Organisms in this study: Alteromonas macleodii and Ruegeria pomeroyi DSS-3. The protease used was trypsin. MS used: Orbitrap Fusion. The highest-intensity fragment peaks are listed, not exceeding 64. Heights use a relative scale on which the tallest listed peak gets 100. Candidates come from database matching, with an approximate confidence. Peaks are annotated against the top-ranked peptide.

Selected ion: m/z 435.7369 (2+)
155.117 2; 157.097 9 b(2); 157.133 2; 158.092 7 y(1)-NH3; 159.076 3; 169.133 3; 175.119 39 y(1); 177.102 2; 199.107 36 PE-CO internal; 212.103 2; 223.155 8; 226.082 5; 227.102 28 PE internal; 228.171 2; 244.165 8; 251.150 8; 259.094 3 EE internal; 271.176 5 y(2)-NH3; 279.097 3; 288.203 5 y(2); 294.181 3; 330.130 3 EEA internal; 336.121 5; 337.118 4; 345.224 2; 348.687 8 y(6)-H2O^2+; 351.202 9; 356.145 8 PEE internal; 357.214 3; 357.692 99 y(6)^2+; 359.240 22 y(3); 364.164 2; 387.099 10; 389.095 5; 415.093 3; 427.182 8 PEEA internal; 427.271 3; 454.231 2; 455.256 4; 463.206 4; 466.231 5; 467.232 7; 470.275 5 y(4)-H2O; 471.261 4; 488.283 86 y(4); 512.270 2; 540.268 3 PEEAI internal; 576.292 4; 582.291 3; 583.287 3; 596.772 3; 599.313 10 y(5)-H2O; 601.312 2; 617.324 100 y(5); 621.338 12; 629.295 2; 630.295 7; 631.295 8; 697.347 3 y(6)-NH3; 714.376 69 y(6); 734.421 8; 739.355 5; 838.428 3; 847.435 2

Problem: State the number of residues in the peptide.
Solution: The peptide has 8 residues.

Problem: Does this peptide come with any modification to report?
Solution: No reportable modification.

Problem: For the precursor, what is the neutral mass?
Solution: (m/z − 1.00728) × 2 = 869.459 Da.

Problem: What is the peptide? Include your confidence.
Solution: GVPEEAIR
Confidence: secure, 99%

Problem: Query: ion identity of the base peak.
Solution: The identity of the m/z 617.324 peak is y(5): the last 5 residues (EEAIR), charge 1+.

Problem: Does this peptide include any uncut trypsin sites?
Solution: No.

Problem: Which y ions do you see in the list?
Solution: y1, y2, y3, y4, y5 and y6.

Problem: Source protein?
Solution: DnaJ-like protein DjlA, putative (SPO1108, Q5LUE6, Ruegeria pomeroyi), residues 198 to 205.